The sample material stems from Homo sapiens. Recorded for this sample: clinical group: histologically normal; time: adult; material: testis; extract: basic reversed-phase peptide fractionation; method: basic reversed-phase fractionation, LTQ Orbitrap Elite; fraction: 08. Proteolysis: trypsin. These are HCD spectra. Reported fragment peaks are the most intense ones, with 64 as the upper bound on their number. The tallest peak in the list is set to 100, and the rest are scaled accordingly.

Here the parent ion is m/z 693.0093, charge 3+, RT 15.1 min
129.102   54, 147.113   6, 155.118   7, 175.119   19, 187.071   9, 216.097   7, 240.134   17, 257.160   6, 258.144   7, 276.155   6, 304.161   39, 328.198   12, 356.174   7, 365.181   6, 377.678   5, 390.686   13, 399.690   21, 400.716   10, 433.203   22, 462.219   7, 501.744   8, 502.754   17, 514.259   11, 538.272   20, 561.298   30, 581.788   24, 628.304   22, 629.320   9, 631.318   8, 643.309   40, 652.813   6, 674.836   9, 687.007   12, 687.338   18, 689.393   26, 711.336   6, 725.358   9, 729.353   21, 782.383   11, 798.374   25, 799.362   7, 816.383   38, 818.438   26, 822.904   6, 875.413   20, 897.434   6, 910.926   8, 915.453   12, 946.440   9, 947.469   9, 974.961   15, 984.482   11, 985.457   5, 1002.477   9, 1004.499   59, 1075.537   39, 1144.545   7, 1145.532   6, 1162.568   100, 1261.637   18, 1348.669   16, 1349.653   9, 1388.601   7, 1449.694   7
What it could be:
1. KGAAGENTSVSAGEEKKEER (confident)
PTMs: none
Formula: C83H141N27O35
Matched intensity: 82%
Backbone bonds with an ion: 17 of 19
Source protein: Testis-specific Y-encoded-like protein 5 (TSPYL5, Q86VY4)
Organism: Homo sapiens
Neutral mass: 2076.006 Da
Annotated peaks:
ion	m/z
y1	175.12
int(GE)	187.07
int(NT)	216.10
b3-NH3	240.13
b3	257.16
int(EK)	258.14
y2	304.16
b4	328.20
b8-H2O++	356.17
b8++	365.18
b9-H2O++	399.69
y6-H2O++	400.72
y3	433.20
b11++	501.74
y8++	502.75
b6	514.26
y9++	538.27
y4	561.30
y10++	581.79
b7	628.30
y11++	631.32
y12++	674.84
p-H2O+++	687.01
p-NH3+++	687.34
y5	689.39
b8-H2O	711.34
y13++	725.36
b8	729.35
y14++	782.38
b9-H2O	798.37
b9-NH3	799.36
b9	816.38
y6	818.44
b17++	822.90
y16++	875.41
b10-H2O	897.43
y17++	910.93
b10	915.45
y7	947.47
y19++	974.96
b11-H2O	984.48
b11-NH3	985.46
b11	1002.48
y8	1004.50
y9	1075.54
y10-NH3	1145.53
y10	1162.57
y11	1261.64
y12	1348.67